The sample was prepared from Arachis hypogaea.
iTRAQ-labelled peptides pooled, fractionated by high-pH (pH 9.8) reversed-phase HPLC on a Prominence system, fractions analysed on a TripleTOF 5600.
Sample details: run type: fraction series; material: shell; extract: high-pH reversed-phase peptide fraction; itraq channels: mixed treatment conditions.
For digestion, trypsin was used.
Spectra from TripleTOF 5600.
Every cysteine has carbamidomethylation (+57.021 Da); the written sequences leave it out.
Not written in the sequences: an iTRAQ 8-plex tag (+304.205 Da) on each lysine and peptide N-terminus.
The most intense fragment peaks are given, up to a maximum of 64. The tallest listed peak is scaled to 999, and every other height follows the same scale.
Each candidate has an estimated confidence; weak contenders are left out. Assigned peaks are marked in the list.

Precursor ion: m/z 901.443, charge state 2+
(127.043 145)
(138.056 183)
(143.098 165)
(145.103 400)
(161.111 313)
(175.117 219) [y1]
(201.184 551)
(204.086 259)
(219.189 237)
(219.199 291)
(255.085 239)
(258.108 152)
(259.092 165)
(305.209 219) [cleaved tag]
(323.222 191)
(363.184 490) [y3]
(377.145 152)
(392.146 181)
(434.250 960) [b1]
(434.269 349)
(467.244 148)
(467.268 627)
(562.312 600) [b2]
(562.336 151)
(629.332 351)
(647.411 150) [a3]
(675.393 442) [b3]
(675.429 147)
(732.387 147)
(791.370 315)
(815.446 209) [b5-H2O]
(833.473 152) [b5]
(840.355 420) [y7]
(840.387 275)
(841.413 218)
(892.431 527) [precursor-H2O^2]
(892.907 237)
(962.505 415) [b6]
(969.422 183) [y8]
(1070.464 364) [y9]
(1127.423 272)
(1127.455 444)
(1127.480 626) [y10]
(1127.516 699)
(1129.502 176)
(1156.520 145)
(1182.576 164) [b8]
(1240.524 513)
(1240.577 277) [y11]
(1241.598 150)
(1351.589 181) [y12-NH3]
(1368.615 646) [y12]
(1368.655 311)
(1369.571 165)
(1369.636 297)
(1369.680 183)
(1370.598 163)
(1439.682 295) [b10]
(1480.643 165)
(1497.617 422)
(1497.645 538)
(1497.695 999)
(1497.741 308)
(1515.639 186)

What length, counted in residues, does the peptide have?
Number of residues: 13.

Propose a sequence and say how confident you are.
EQLGTEGYQEMGR - 0.99